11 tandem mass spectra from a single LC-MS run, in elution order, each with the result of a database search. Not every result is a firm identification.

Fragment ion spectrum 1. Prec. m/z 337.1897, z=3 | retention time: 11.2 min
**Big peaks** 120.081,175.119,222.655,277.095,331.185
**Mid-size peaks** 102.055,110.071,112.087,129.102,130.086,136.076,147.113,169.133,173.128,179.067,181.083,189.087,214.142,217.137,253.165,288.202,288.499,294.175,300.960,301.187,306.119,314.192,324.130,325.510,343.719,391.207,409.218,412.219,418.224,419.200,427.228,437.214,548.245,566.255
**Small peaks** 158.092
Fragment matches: [(175.119, "y1 +R"), (222.655, "y3^2 +LR"), (343.719, "y5^2 +IE"), (294.175, "y6^3 +H[Carbamidomethyl]"), (324.130, "b2 +EH[Carbamidomethyl]"), (437.214, "b3 +I"), (566.255, "b4 +E"), (418.224, "b6^2 +LR"), (158.092, "y1-17"), (314.192, "y2-17"), (214.142, "y3-17^2"), (306.119, "b2-18"), (419.200, "b3-18"), (548.245, "b4-18"), (102.055, "a1"), (409.218, "a3"), (331.185, "prec-18^3"), (110.071, "H immonium"), (112.087, "R-17 immonium")]
Proposed peptide: EH[Carbamidomethyl]IELRR (0.40) or [Carbamidomethyl]-EHIELRR (0.05)
Localization is not certain.

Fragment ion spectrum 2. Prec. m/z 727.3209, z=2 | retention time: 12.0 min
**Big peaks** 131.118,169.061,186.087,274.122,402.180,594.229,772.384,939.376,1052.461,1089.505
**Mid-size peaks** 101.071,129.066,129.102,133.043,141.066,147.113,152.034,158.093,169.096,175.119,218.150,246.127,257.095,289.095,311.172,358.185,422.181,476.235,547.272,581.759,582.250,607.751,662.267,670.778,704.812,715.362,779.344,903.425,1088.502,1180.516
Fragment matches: [(175.119, "y1 +R"), (422.181, "y3 +C[Carbamidomethyl]S"), (594.229, "y5 +GD"), (779.344, "y6 +K[Carbamidomethyl]"), (939.376, "y7 +C[Carbamidomethyl]"), (1052.461, "y8 +L"), (1180.516, "y9 +Q"), (670.778, "y10^2 +C[Carbamidomethyl]"), (274.122, "b2 +LC[Carbamidomethyl]"), (402.180, "b3 +Q"), (158.093, "y1-17"), (581.759, "y9-18^2"), (582.250, "y9-17^2"), (662.267, "y10-17^2"), (246.127, "a2"), (101.071, "Q immonium"), (133.043, "C(cam) immonium")]
Proposed peptide: LC[Carbamidomethyl]QLC[Carbamidomethyl]K[Carbamidomethyl]GDC[Carbamidomethyl]SR (0.75)

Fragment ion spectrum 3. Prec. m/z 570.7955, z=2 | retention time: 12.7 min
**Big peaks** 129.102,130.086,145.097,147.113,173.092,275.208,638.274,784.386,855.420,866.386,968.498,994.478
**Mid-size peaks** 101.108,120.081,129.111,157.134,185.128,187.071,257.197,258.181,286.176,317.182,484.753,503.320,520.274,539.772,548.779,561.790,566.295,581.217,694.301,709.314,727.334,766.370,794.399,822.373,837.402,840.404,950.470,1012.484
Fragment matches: [(147.113, "y1 +K"), (275.208, "y2 +K"), (503.320, "y4 +ID"), (784.386, "y7 +GSD[Cation:Na]"), (855.420, "y8 +A"), (968.498, "y9 +L"), (484.753, "y9^2"), (520.274, "y10^2 +A"), (173.092, "b2 +TA"), (286.176, "b3 +L"), (638.274, "b7"), (866.386, "b9 +ID"), (994.478, "b10 +K"), (129.102, "y1-18"), (130.086, "y1-17"), (257.197, "y2-18"), (766.370, "y7-18"), (837.402, "y8-18"), (145.097, "a2"), (258.181, "a3"), (561.790, "prec-18^2"), (157.134, "int. AL-28"), (185.128, "int. AL"), (101.108, "K immonium")]
Proposed peptide: TALAGSDIDKK with a sodium ion in place of a proton (+21.982 Da); the site is not settled (0.90)

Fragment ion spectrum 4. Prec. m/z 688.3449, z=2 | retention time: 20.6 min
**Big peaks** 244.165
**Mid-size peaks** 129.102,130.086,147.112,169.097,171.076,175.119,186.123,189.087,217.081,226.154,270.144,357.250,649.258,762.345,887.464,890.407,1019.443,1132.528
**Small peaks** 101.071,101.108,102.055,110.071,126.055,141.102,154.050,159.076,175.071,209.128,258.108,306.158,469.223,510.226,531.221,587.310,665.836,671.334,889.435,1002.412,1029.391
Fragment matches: [(147.112, "y1 +K"), (244.165, "y2 +P"), (357.250, "y3 +I"), (887.464, "y7"), (649.258, "b5"), (762.345, "b6 +L"), (890.407, "b7 +Q"), (1019.443, "b8 +E"), (510.226, "b8^2"), (1132.528, "b9 +I"), (129.102, "y1-18"), (130.086, "y1-17"), (226.154, "y2-18"), (1002.412, "b8-17"), (175.071, "a2"), (171.076, "int. ST-18"), (189.087, "int. ST"), (258.108, "int. QE"), (531.221, "int. C[Carbamidomethyl]LQE"), (101.071, "Q immonium"), (101.108, "K immonium"), (102.055, "E immonium")]
Proposed peptide: DSTK[Carbamidomethyl]C[Carbamidomethyl]LQEIPK (0.70)

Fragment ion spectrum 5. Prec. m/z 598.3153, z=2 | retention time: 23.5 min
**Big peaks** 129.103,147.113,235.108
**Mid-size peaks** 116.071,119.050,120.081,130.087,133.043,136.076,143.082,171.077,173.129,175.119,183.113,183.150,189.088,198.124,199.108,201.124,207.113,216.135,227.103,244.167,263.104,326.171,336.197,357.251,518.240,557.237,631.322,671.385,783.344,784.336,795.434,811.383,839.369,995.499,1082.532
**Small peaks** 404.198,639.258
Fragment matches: [(147.113, "y1 +K"), (357.251, "y3 +PL"), (795.434, "y7"), (995.499, "y9 +AE"), (1082.532, "y10 +S"), (201.124, "b2 +IS"), (639.258, "b6"), (839.369, "b8 +TV"), (129.103, "y1-18"), (130.087, "y1-17"), (183.113, "b2-18"), (173.129, "a2"), (244.167, "a3"), (811.383, "a8")]
Proposed peptide: ISAETDTVPLK with a sodium ion in place of a proton (+21.982 Da) (unlocalised) (0.90)

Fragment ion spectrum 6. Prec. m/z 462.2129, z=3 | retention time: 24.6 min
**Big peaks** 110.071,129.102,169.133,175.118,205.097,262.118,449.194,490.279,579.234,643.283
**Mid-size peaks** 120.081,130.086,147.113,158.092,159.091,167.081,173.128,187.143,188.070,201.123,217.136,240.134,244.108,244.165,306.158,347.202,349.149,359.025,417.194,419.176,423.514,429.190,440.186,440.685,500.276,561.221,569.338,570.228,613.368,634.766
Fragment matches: [(175.118, "y1 +R"), (306.158, "y2 +M"), (449.194, "y7^2"), (579.234, "y9^2 +ME"), (643.283, "y10^2 +K"), (429.190, "y10^3"), (158.092, "y1-17"), (417.194, "y3-18"), (440.186, "y7-18^2"), (570.228, "y9-18^2"), (634.766, "y10-17^2"), (440.685, "y7-18^2+i")]
Proposed peptide: VKMEPVVEEMR, carrying a calcium ion in place of two protons (+37.947 Da) at an undetermined site (0.90)
Protein's organism: Salmo salar

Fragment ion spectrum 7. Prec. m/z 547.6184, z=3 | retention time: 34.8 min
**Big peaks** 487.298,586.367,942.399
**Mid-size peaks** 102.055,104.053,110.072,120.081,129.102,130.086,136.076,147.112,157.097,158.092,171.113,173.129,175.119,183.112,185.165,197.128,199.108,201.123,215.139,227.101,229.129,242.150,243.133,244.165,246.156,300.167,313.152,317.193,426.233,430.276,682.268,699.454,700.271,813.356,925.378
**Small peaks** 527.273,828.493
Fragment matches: [(175.119, "y1 +R"), (246.156, "y2 +A"), (317.193, "y3 +A"), (430.276, "y4 +L"), (487.298, "y5 +G"), (586.367, "y6 +V"), (699.454, "y7 +I"), (828.493, "y8 +E"), (700.271, "b6"), (813.356, "b7 +L"), (942.399, "b8 +E"), (158.092, "y1-17"), (229.129, "y2-17"), (300.167, "y3-17"), (925.378, "b8-17"), (129.102, "int. VG-28"), (157.097, "int. VG"), (171.113, "int. GL"), (215.139, "int. EL-28"), (242.150, "int. GLA"), (243.133, "int. EL"), (102.055, "E immonium"), (104.053, "M immonium"), (110.072, "H immonium")]
Proposed peptide: MSHNTELEIVGLAAR (0.99)
Explained intensity: 72% | Protein's organism: Salmo salar

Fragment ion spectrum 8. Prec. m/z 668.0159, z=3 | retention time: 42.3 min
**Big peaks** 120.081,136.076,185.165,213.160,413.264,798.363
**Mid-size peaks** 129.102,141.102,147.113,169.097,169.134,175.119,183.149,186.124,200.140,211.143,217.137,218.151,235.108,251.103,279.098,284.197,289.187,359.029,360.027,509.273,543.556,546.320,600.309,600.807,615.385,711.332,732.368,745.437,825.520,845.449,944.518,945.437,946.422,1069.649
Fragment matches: [(147.113, "y1 +K"), (218.151, "y2 +A"), (289.187, "y3 +A"), (509.273, "y5 +GY"), (711.332, "y7 +SD"), (798.363, "y8 +S"), (945.437, "y9 +F"), (213.160, "b2 +LV"), (284.197, "b3 +A"), (944.518, "b8"), (129.102, "y1-18"), (200.140, "y2-18"), (185.165, "a2"), (235.108, "int. FS"), (120.081, "F immonium"), (136.076, "Y immonium")]
Proposed peptide: LVAVK[Carbamidomethyl]DFNLFSSDGYAAK (0.65)

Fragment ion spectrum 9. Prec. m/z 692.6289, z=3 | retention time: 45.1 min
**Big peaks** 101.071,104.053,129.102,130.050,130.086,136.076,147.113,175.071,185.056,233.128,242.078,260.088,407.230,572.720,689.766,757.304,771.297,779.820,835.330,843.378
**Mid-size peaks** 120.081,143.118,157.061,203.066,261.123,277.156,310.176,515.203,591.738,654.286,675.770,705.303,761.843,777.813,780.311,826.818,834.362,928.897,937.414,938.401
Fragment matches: [(147.113, "y1 +K"), (310.176, "y2 +Y"), (407.230, "y3 +P"), (591.738, "y9^2"), (705.303, "y11^2 +VQ"), (761.843, "y12^2 +L"), (843.378, "y13^2 +Y"), (937.414, "y15^2 +GM"), (654.286, "y16^3 +S"), (203.066, "b2 +DS"), (260.088, "b3 +G"), (129.102, "y1-18"), (130.086, "y1-17"), (834.362, "y13-18^2"), (928.897, "y15-17^2"), (185.056, "b2-18"), (242.078, "b3-18"), (175.071, "a2"), (233.128, "int. PY-28"), (261.123, "int. PY"), (277.156, "int. YL"), (101.071, "Q immonium"), (104.053, "M immonium"), (120.081, "F immonium"), (136.076, "Y immonium")]
Proposed peptide: DSGMYLVQPDSFYQPYK with a calcium ion in place of two protons (+37.947 Da); the site is not settled (0.90)

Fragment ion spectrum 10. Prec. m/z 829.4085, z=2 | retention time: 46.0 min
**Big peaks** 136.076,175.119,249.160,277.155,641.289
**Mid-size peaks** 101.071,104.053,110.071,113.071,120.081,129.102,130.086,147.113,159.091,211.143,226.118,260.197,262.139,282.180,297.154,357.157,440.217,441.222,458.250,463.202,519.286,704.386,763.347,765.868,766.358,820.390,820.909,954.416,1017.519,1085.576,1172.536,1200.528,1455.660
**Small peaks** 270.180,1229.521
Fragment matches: [(175.119, "y1 +R"), (458.250, "y3 +PW"), (704.386, "y5 +FV"), (1017.519, "y8 +SPE"), (270.180, "b3 +VGL"), (641.289, "b6 +AYD[Cation:Na]"), (954.416, "b9 +SPE"), (441.222, "y3-17"), (129.102, "a2"), (820.390, "prec-18^2"), (120.081, "F immonium"), (136.076, "Y immonium"), (159.091, "W immonium")]
Proposed peptide: VGLAYDSPEFVPWR, carrying a sodium ion in place of a proton (+21.982 Da) at an undetermined site (0.30)

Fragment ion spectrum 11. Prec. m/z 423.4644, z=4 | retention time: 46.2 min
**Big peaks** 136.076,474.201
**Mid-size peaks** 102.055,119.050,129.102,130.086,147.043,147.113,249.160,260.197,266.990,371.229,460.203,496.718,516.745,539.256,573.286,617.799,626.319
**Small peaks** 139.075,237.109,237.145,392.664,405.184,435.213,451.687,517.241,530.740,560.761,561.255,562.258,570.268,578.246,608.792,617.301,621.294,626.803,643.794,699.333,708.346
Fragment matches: [(147.113, "y1 +K"), (260.197, "y2 +I"), (626.319, "y10^2"), (129.102, "y1-18"), (130.086, "y1-17"), (371.229, "y3-18"), (560.761, "y9-18^2"), (561.255, "y9-17^2"), (617.301, "y10-18^2"), (617.799, "y10-17^2"), (699.333, "y11-17^2"), (249.160, "a2"), (102.055, "E immonium"), (136.076, "Y immonium")]
Proposed peptide: YLYLQNNLIEEIK with a calcium ion in place of two protons (+37.947 Da) (unlocalised) (0.40)

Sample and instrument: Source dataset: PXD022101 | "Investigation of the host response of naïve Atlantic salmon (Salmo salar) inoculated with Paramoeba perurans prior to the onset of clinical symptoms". Organism: Salmo salar. Enzymatic digestion was performed using trypsin. Which instrument and fragmentation? Q Exactive and HCD.